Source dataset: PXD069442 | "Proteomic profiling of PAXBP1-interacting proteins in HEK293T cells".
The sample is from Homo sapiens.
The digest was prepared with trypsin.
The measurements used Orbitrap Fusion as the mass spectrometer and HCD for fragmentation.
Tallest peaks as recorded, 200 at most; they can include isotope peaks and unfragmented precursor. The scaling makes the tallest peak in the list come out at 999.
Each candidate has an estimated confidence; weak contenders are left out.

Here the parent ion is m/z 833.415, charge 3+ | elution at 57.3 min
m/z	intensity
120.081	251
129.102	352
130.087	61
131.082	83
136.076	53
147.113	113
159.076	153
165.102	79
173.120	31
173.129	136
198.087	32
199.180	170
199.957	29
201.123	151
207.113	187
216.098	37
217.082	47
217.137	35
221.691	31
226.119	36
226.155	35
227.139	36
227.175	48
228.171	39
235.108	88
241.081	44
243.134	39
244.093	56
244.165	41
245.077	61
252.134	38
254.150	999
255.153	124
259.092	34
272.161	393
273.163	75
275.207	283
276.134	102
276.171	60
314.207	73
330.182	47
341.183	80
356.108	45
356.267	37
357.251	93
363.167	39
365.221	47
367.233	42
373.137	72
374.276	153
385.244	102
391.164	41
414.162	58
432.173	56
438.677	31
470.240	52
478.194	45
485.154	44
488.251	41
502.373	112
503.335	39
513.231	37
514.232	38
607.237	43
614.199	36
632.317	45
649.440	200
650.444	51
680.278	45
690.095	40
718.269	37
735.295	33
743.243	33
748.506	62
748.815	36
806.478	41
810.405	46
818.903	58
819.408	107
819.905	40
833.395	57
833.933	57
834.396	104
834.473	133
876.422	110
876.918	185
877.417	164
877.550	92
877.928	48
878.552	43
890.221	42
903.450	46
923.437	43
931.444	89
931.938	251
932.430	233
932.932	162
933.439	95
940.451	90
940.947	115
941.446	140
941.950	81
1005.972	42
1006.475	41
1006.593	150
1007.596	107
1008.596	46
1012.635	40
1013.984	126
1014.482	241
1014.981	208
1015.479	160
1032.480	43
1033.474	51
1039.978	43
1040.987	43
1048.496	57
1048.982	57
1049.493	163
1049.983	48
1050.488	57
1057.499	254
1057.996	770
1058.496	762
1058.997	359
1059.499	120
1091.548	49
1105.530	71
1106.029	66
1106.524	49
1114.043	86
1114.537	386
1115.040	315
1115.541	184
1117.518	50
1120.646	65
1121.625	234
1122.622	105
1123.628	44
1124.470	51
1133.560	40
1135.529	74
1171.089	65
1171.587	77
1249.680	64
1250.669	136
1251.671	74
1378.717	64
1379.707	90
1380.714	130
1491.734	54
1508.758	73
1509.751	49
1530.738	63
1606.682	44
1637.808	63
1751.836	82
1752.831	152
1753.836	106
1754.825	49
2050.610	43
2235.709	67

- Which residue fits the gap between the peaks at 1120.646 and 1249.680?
  A gap of 129.034 fits glutamate (E), residue mass 129.043.

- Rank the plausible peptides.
  ASLLSFQDEEEENEEVFKVKK
Confidence: 99%
Close rivals: none found

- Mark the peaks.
  147.11 y1; 275.21 y2; 374.28 y3; 502.37 y4; 649.44 y5; 748.51 y6; 877.55 y7; 1006.59 y8; 1120.65 y9; 1249.68 y10; 1378.72 y11; 818.90 y13 2+; 1751.84 y14; 876.42 y14 2+; 940.45 y15 2+; 1013.98 y16 2+; 1057.50 y17 2+; 1114.04 y18 2+; 159.08 b2; 272.16 b3; 385.24 b4; 129.10 y1-H2O; 130.09 y1-NH3; 356.27 y3-H2O; 357.25 y3-NH3; 931.44 y15-H2O 2+; 931.94 y15-NH3 2+; 1048.50 y17-H2O 2+; 1048.98 y17-NH3 2+; 1105.53 y18-NH3 2+; 254.15 b3-H2O; 367.23 b4-H2O; 131.08 a2; 244.17 a3; 173.13 int. SL-CO; 199.18 int. LL-CO; 201.12 int. SL; 207.11 int. SF-CO; 216.10 int. QD-CO; 217.08 int. DE-CO; 227.18 int. LL; 228.17 int. KV; 235.11 int. SF; 241.08 int. EE-H2O; 244.09 int. QD; 245.08 int. DE; 259.09 int. EE; 276.13 int. FQ; 276.17 int. FK; 314.21 int. SLL; 363.17 int. SFQ; 373.14 int. QDE; 391.16 int. FQD; 478.19 int. SFQD; 503.34 int. FKVK; 120.08 imm. F; 255.15 b3-H2O isotope; 273.16 b3 isotope; 650.44 y5 isotope; 819.41 y13 2+ isotope; 819.91 y13 2+ 2nd isotope; 876.92 y14 2+ isotope; 877.42 y14 2+ 2nd isotope; 878.55 y7 isotope; 940.95 y15 2+ isotope; 941.45 y15 2+ 2nd isotope; 941.95 y15 2+ 3rd isotope; 1007.60 y8 isotope; 1008.60 y8 2nd isotope; 1014.48 y16 2+ isotope; 1014.98 y16 2+ 2nd isotope; 1015.48 y16 2+ 3rd isotope; 1106.03 y18-NH3 2+ isotope; 1106.52 y18-NH3 2+ 2nd isotope; 1752.83 y14 isotope; 1753.84 y14 2nd isotope; 1754.83 y14 3rd isotope

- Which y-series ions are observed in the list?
  y1, y2, y3, y4, y5, y6, y7, y8, y9, y10, y11, y13, y14, y15, y16, y17 and y18.

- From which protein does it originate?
  PAX3- and PAX7-binding protein 1 (PAXBP1, Q9Y5B6), residues 104 to 124.

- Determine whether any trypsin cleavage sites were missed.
  n = 2; after K18 and K20.